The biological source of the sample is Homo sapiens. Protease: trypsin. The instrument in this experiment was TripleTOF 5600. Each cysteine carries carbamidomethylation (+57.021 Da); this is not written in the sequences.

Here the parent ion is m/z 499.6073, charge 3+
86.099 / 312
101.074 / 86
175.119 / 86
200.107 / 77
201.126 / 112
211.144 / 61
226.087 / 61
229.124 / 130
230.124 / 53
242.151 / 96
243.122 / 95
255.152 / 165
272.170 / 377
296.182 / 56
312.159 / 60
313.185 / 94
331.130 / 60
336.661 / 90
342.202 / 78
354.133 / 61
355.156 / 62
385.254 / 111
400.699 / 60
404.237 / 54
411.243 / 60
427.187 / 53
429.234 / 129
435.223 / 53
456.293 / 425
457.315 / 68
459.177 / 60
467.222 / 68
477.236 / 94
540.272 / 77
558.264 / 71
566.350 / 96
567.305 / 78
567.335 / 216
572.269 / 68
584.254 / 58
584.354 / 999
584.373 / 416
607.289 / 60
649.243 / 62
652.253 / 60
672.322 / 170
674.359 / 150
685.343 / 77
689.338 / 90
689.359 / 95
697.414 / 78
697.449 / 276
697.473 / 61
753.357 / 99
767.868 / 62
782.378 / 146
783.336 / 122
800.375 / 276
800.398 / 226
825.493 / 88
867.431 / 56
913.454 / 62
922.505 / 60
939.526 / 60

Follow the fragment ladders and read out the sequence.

Precursor m/z 499.6073 at 3+ works out to 1495.800 Da neutral mass.

y ladder (C-terminus first), start = water + proton (19.018):
y1 175.119: +156.101 = R
y2 272.170: +97.051 = P
y3 385.254: +113.084 = L/I
y4 456.293: +71.039 = A
y5 584.354: +128.061 = Q
y6 697.449: +113.095 = L/I
y7 825.493: +128.044 = Q
y8 939.526: +114.033 = N
Delta mass, final y ion to intact peptide (MH+): 557.28 = a gap that this step does not resolve

b ions, from the N-terminus, starting at a proton (1.007):
b ion 342.202: +341.195 = a gap that this step does not resolve
b ion 429.234: +87.032 = S
b ion 672.322: +243.088 = possibly D + Q, or E + N, or G + W
b ion 800.375: +128.053 = Q
b ion 913.454: +113.079 = L/I

Given the precursor mass, the b ion at 429.234 and the y ion at 939.526 break bonds that are 129.05 apart: E

Together the steps give (341.195 Da)SENQLQALPR, with each open stretch written as its mass. L = Leu or Ile.

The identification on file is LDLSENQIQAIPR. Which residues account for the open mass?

341.195 Da is LDL, whose residues add up to 341.195.
Peptide mass: 1495.799 Da (calculated).

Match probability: 0.99
Fragment matches: 175.12 y1+ | 272.17 y2+ | 385.25 y3+ | 456.29 y4+ | 584.35 y5+ | 697.45 y6+ | 825.49 y7+ | 939.53 y8+ | 342.20 b3+ | 429.23 b4+ | 672.32 b6+ | 800.38 b7+ | 913.45 b8+ | 567.34 y5-NH3+ | 922.51 y8-NH3+ | 540.27 b5-H2O+ | 782.38 b7-H2O+ | 201.13 a2+ | 211.14 int IP | 242.15 int QI | 313.19 int IQA | 86.10 immonium L/I